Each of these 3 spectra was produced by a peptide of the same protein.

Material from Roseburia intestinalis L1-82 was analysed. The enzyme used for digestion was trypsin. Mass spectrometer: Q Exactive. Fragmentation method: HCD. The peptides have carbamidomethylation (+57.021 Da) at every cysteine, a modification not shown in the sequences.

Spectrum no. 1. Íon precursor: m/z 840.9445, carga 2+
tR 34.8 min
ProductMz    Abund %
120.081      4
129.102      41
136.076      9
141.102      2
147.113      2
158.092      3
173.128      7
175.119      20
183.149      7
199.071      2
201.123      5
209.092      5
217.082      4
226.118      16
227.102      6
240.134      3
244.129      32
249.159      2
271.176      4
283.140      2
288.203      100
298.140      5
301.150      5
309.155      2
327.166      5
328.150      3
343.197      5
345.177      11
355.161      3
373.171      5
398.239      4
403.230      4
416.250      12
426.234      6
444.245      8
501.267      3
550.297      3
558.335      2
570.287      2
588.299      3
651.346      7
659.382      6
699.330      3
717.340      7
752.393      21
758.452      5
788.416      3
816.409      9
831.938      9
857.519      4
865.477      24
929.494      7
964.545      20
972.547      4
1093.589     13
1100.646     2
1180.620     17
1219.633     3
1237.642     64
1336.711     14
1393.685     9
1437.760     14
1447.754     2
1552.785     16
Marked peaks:
175.119 → y_1
288.203 → y_2
403.230 → y_3
550.297 → y_4
651.346 → y_5
752.393 → y_6
865.477 → y_7
964.545 → y_8
1093.589 → y_9
1180.620 → y_10
1237.642 → y_11
1336.711 → y_12
1437.760 → y_13
1552.785 → y_14
244.129 → b_2
345.177 → b_3
444.245 → b_4
501.267 → b_5
588.299 → b_6
717.340 → b_7
816.409 → b_8
929.494 → b_9
1393.685 → b_13
158.092 → y_1-NH3
271.176 → y_2-NH3
1219.633 → y_11-H2O
226.118 → b_2-H2O
227.102 → b_2-NH3
327.166 → b_3-H2O
328.150 → b_3-NH3
426.234 → b_4-H2O
570.287 → b_6-H2O
699.330 → b_7-H2O
416.250 → a_4
788.416 → a_8
831.938 → precursor-H2O^2+
173.128 → int. TV-CO
199.071 → int. DT-H2O
201.123 → int. TV
217.082 → int. DT
373.171 → int. DTVG
120.081 → immonium F
Top candidate: KDTVGSEVITTFDLR, 0.99

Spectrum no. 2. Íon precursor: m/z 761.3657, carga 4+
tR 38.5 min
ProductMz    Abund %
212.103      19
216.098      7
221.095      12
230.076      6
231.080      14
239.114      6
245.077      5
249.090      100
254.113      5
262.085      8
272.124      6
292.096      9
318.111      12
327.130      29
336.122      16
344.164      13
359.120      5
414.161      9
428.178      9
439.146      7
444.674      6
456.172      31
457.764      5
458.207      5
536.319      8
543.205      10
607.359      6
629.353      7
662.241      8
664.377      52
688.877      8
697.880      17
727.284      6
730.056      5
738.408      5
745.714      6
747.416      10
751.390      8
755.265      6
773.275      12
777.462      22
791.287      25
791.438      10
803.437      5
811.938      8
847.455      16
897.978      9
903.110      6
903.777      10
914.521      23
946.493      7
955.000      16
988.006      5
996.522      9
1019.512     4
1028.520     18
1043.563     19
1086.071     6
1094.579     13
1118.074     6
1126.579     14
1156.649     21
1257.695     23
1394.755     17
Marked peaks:
536.319 → y_4
607.359 → y_5
664.377 → y_6
777.462 → y_7
914.521 → y_8
457.764 → y_8^2+
1043.563 → y_9
1156.649 → y_10
1257.695 → y_11
629.353 → y_11^2+
1394.755 → y_12
697.880 → y_12^2+
747.416 → y_13^2+
811.938 → y_14^2+
847.455 → y_15^2+
897.978 → y_16^2+
955.000 → y_17^2+
1028.520 → y_18^2+
1126.579 → y_20^2+
751.390 → y_20^3+
903.110 → y_24^3+
249.090 → b_2
336.122 → b_3
662.241 → b_6
791.287 → b_7
688.877 → y_12-H2O^2+
738.408 → y_13-H2O^2+
946.493 → y_17-NH3^2+
996.522 → y_18-CH4SO^2+
1019.512 → y_18-H2O^2+
1094.579 → y_20-CH4SO^2+
1118.074 → y_20-NH3^2+
231.080 → b_2-H2O
272.124 → b_3-CH4SO
318.111 → b_3-H2O
727.284 → b_7-CH4SO
773.275 → b_7-H2O
221.095 → a_2
212.103 → int. PN
216.098 → int. NT
230.076 → int. ND
239.114 → int. HT
245.077 → int. DE
262.085 → int. M(+15.99)N
327.130 → int. PND
344.164 → int. PVM(+15.99)
359.120 → int. NDE
414.161 → int. SPND
456.172 → int. PNDE
458.207 → int. PVM(+15.99)N
Top candidate: M(+15.99)TSPNDEPVM(+15.99)NTAEVHTIEHLGATFLR, 0.99

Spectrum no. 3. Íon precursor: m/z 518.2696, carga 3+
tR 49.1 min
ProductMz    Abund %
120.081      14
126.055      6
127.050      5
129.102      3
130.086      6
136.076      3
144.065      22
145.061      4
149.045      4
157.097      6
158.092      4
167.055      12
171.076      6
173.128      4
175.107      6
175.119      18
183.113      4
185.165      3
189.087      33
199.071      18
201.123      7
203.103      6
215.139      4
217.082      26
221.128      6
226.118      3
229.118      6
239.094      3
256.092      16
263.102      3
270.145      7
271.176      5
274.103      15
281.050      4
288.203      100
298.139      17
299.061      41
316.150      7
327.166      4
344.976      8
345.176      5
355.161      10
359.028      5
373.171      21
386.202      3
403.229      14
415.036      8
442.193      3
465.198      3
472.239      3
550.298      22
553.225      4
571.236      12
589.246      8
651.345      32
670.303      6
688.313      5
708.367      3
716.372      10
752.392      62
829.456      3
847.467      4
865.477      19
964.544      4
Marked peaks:
175.119 → y_1
288.203 → y_2
403.229 → y_3
550.298 → y_4
651.345 → y_5
752.392 → y_6
865.477 → y_7
964.544 → y_8
217.082 → b_2
316.150 → b_3
373.171 → b_4
589.246 → b_6
688.313 → b_7
158.092 → y_1-NH3
271.176 → y_2-NH3
386.202 → y_3-NH3
847.467 → y_7-H2O
199.071 → b_2-H2O
298.139 → b_3-H2O
355.161 → b_4-H2O
442.193 → b_5-H2O
571.236 → b_6-H2O
670.303 → b_7-H2O
189.087 → a_2
345.176 → a_4
127.050 → int. GS-H2O
129.102 → int. VG-CO
145.061 → int. GS
157.097 → int. VG
173.128 → int. TV-CO
175.107 → int. TT-CO
183.113 → int. TV-H2O
201.123 → int. TV
203.103 → int. TT
215.139 → int. IT
229.118 → int. EV
256.092 → int. GSE-H2O
263.102 → int. FD
274.103 → int. GSE
465.198 → int. TTFD
120.081 → immonium F
Top candidate: DTVGSEVITTFDLR, 0.99

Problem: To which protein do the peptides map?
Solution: S-ribosylhomocysteine lyase (luxS, C7GD57).

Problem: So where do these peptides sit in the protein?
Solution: KDTVGSEVITTFDLR (23-37), DTVGSEVITTFDLR (24-37), MTSPNDEPVMNTAEVHTIEHLGATFLR (38-64).

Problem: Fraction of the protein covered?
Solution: The sequence coverage is 42 of 159 residues, equal to 26%.